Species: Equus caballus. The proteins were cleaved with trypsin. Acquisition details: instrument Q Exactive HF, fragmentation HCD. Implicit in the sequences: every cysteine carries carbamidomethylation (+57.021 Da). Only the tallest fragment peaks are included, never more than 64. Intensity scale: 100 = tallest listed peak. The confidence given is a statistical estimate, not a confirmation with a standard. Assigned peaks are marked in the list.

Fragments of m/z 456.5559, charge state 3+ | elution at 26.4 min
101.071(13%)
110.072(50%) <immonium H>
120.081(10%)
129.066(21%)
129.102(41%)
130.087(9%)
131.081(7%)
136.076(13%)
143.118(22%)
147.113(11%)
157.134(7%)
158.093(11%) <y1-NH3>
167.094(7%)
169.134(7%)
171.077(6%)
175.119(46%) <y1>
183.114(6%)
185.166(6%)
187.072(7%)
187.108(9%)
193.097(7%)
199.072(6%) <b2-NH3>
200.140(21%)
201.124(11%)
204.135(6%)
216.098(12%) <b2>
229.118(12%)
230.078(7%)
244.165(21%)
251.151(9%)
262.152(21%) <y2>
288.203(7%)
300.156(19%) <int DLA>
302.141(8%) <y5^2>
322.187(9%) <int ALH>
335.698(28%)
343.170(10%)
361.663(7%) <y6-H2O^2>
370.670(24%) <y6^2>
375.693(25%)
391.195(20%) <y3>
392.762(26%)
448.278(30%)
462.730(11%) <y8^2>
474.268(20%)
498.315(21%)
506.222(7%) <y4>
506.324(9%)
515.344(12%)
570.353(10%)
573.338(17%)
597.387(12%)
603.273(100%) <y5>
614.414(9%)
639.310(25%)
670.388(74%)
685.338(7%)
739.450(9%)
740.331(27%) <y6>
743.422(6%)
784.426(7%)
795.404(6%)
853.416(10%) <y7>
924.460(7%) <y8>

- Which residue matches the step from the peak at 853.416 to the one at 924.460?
  Here the gap is 71.044, a match for alanine (A) with its residue mass of 71.037.

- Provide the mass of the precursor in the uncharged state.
  Result 1366.646 Da; calc: (m/z − 1.00728) × 3.

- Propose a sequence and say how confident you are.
  TNDLALHPDESR
P(correct): 99%

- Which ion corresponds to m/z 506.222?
  m/z 506.222 is due to y4, that is, the last 4 residues (DESR), charge 1+.

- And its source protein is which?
  Aromatase (CYP19A1, O46512), residues 474 to 485.

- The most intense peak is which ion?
  m/z 603.273 = y5; the last 5 residues (PDESR), charge 1+.